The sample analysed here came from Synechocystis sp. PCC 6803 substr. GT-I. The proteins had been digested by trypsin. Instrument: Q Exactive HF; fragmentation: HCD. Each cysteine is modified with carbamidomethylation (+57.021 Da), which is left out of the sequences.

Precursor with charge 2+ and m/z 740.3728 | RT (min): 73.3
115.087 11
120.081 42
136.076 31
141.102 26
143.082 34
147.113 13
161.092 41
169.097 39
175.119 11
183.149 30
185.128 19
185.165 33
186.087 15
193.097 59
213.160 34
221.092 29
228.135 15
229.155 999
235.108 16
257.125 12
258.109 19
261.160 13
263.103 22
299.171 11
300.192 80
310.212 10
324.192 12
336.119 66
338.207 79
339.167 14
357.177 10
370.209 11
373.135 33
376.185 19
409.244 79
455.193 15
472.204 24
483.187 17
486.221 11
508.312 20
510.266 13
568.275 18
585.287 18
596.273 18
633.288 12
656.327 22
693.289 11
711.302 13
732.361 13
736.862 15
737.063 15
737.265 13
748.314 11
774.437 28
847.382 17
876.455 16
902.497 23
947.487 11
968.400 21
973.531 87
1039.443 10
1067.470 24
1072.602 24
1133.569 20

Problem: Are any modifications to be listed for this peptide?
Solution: No, nothing to report.

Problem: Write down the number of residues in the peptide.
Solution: Residue count: 13.

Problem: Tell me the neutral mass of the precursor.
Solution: 1478.731 Da. Working: subtract the proton mass 1.00728 from the m/z, then multiply by 2.

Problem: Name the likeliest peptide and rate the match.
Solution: GYDFLDEQVLAPI (prob. 0.99)

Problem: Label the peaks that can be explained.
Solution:
- y2, 229.16
- y3, 300.19
- b2, 221.09
- b3, 336.12
- b4, 483.19
- b5, 596.27
- b6, 711.30
- b8, 968.40
- b9, 1067.47
- b6-H2O, 693.29
- a2, 193.10
- a4, 455.19
- a5, 568.28
- int. AP-CO, 141.10
- int. AP, 169.10
- int. LA, 185.13
- int. VL-CO, 185.17
- int. VL, 213.16
- int. QV, 228.14
- int. DF-CO, 235.11
- int. EQ, 258.11
- int. FL, 261.16
- int. DF, 263.10
- int. EQV-H2O, 339.17
- int. EQV, 357.18
- int. DEQ, 373.14
- int. DFL, 376.19
- int. DEQV, 472.20
- int. LDEQ, 486.22
- imm. F, 120.08
- imm. Y, 136.08